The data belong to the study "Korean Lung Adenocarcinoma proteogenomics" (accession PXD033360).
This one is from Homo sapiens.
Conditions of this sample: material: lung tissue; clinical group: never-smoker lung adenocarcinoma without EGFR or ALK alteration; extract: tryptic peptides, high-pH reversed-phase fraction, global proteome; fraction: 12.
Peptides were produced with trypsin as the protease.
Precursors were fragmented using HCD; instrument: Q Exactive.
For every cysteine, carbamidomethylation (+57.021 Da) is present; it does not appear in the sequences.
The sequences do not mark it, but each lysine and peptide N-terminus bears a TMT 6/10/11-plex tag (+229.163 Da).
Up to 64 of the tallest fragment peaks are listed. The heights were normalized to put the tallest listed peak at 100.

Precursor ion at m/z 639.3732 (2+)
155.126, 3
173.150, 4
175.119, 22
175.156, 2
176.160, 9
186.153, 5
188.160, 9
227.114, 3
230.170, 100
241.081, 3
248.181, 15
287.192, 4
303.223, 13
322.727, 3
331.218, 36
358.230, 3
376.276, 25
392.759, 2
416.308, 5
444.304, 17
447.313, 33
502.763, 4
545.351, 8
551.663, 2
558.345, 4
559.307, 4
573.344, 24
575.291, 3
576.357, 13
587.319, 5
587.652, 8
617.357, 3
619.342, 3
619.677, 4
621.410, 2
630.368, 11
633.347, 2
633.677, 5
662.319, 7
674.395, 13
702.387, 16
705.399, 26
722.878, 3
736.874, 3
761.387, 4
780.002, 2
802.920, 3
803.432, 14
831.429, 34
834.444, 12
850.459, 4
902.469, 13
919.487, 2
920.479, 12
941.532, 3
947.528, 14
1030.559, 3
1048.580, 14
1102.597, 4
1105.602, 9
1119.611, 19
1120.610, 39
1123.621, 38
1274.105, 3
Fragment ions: 230.170 (intact tag), 331.218 (b1), 831.429 (b5), 447.313 (y2), 705.399 (y4), 376.276 (y1), 573.344 (b3), 444.304 (b2), 702.387 (b4), 803.432 (a5), 947.528 (y6), 902.469 (b6), 303.223 (a1), 576.357 (y3), 674.395 (a4), 834.444 (y5), 630.368 (prec-H2O++), 545.351 (a3), 416.308 (a2), 558.345 (y3-H2O)
ID: TLEEEAK
Probability: 0.99
Also possible: none found
Modified residues: only the fixed ones | Chemical formula: C50[13C]8H98N10[15N]2O19 | Calculated monoisotopic mass: 1276.7280 Da | Precursor mass error: +3.0 ppm | Intensity explained: 59% | Bonds covered: 6 of 6 | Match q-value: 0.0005 | Neutral mass: 1276.732 Da